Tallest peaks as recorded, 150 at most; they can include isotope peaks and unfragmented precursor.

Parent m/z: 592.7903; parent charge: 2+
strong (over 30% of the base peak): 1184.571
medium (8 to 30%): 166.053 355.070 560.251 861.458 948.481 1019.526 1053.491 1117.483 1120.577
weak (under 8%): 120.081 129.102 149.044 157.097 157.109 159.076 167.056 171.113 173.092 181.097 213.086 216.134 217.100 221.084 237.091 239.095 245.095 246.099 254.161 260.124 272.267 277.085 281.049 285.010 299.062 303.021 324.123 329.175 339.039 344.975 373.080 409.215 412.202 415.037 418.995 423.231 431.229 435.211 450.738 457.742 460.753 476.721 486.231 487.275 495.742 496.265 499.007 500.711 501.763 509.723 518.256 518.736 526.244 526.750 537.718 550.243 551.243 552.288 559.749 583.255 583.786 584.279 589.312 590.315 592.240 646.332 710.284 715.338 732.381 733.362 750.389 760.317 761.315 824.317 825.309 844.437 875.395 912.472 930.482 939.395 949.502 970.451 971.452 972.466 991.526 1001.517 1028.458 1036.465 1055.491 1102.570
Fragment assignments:
- y1, 166.053
- y1 isotope, 167.056
- y2-CH4SO, 173.092
- y2, 237.091
- b2, 254.161
- y3-CH4SO, 260.124
- y3, 324.123
- b8++, 431.229
- precursor-H2O++, 583.786
- precursor-NH3++, 584.279
- b5, 589.312
- b5 isotope, 590.315
- b6, 646.332
- b7, 733.362
- b8-NH3, 844.437
- b8, 861.458
- b9-H2O, 930.482
- b9, 948.481
- a10, 991.526
- b10-H2O, 1001.517
- b10, 1019.526
- precursor, 1184.571
Proposed sequence: RPTYAGSKSAM(+15.99)
Estimated confidence: secure
Modified residues: oxidation on M11
Calculated monoisotopic mass: 1183.5656 Da
Share of listed intensity explained: 50%
Bond coverage: 7 of 10
Observed mass: 1183.566 Da

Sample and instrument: The sample was prepared from Homo sapiens. These peptides were analyzed without prior protease digestion. MS instrument: Q Exactive.